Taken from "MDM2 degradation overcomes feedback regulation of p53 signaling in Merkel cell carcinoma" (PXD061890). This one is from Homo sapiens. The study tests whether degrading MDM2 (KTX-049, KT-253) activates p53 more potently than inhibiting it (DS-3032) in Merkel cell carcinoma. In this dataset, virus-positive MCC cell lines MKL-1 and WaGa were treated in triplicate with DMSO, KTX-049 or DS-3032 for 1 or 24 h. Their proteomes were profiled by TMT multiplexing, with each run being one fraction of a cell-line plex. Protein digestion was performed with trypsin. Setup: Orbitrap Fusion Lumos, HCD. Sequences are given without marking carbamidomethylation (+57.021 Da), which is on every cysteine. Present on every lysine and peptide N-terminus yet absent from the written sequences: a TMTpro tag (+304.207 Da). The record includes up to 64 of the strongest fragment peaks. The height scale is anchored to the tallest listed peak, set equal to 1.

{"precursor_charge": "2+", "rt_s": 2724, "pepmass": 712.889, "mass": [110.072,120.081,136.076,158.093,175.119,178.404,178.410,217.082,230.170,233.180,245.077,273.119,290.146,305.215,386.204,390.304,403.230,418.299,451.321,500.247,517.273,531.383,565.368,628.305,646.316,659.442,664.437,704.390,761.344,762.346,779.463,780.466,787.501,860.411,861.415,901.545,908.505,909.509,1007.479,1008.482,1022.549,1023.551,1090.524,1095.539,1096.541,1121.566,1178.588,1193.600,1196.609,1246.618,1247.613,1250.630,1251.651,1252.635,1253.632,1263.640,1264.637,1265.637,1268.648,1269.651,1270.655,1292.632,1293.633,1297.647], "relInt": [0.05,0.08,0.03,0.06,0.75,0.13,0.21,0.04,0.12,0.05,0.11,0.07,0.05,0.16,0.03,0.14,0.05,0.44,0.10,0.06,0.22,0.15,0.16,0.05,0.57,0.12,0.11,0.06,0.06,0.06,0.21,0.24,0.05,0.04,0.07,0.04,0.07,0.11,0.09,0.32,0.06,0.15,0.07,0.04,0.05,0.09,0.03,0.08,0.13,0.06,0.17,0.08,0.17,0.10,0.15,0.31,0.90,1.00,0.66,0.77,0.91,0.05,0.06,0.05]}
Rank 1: LFVDENLDR
Conf.: 0.99
Also possible: none in contention
Modifications: only the fixed ones | Formula: C57[13C]7H102N14[15N]2O20 | Calculated monoisotopic mass: 1423.7632 Da | Intensity explained: 30% | Observed mass: 1423.763 Da | Order taken from the database: none
Fragment matches: 120.08 -> immonium F; 158.09 -> y1-NH3; 175.12 -> y1; 273.12 -> y2-NH3; 290.15 -> y2; 305.22 -> cleaved tag; 386.20 -> y3-NH3; 390.30 -> a1; 403.23 -> y3; 418.30 -> b1; 500.25 -> y4-NH3; 517.27 -> y4; 565.37 -> b2; 628.31 -> y5-H2O; 646.32 -> y5; 664.44 -> b3; 761.34 -> y6; 779.46 -> b4; 860.41 -> y7; 908.51 -> b5; 1007.48 -> y8; 1022.55 -> b6